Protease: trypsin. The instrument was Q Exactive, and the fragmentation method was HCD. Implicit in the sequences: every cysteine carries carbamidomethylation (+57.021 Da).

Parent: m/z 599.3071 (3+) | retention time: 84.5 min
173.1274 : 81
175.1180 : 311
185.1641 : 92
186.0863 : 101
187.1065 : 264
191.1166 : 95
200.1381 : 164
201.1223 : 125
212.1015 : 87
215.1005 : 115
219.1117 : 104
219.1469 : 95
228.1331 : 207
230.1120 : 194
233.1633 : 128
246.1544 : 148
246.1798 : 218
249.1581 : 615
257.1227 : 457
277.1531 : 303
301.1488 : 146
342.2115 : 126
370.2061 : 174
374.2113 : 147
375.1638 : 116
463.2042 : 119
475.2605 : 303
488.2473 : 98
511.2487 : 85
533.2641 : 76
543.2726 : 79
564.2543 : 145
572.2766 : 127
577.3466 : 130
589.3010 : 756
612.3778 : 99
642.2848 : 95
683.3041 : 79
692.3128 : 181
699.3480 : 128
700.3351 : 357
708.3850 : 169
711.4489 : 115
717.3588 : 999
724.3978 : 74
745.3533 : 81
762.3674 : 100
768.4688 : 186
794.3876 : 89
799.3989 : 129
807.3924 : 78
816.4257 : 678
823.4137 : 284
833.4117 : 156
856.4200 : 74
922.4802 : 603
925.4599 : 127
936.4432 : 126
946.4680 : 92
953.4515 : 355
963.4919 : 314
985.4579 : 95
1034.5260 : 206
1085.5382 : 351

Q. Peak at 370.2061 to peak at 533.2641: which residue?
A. The step is 163.0580; tyrosine (Y) has residue mass 163.0633 and matches it.

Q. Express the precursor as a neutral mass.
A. A neutral mass of 1794.899 Da follows from (m/z − 1.00728) × 3.

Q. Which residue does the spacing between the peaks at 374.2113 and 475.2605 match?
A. Between the peaks lies a gap of 101.0492, matching threonine (T), for which the residue mass is 101.0477.

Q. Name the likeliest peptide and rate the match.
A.
1) AANLYTQAFVQNTQAR (prob. 99%)

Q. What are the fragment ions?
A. [(175.1180, "y1"), (186.0863, "int. AN"), (191.1166, "int. AF-CO"), (200.1381, "int. NL-CO"), (212.1015, "int. TQ-H2O"), (219.1117, "int. AF"), (228.1331, "int. NL"), (230.1120, "int. TQ"), (246.1544, "y2"), (249.1581, "int. LY-CO"), (257.1227, "b3"), (277.1531, "int. LY"), (301.1488, "int. TQA"), (342.2115, "a4"), (370.2061, "b4"), (374.2113, "y3"), (475.2605, "y4"), (533.2641, "b5"), (572.2766, "y5-NH3"), (589.3010, "y5"), (699.3480, "y6-H2O"), (700.3351, "y6-NH3"), (717.3588, "y6"), (745.3533, "b7-NH3"), (762.3674, "b7"), (799.3989, "y7-NH3"), (816.4257, "y7"), (833.4117, "b8"), (946.4680, "y8-NH3"), (963.4919, "y8"), (1034.5260, "y9")]

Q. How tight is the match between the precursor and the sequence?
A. Theory gives m/z 599.3077; the error is then -1.0 ppm.